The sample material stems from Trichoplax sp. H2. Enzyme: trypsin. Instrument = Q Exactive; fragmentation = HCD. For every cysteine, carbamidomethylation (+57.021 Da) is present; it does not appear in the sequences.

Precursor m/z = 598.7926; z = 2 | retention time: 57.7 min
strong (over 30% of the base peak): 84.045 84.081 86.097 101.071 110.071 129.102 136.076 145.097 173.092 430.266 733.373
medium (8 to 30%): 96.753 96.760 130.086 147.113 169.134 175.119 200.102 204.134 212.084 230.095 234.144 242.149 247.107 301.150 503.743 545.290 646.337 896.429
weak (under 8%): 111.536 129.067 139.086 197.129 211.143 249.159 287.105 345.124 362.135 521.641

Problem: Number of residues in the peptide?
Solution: Length: 11 residues.

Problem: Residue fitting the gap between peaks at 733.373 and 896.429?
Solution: The gap equals 163.056 and corresponds to tyrosine (Y), which has a residue mass of 163.063.

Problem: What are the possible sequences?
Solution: TAQYSTDPVSK
P(correct): 0.99

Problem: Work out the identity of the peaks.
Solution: 101.071 -> imm Q | 430.266 -> y4 | 145.097 -> a2 | 84.081 -> imm K-NH3 | 129.102 -> y1-H2O | 84.045 -> imm Q-NH3 | 733.373 -> y7 | 136.076 -> imm Y | 173.092 -> b2 | 896.429 -> y8 | 234.144 -> y2 | 503.743 -> y9-H2O++ | 147.113 -> y1 | 301.150 -> b3 | 200.102 -> AQ internal | 130.086 -> y1-NH3 | 646.337 -> y6 | 545.290 -> y5 | 169.134 -> PV-CO internal | 197.129 -> PV internal

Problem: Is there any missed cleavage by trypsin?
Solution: There are none.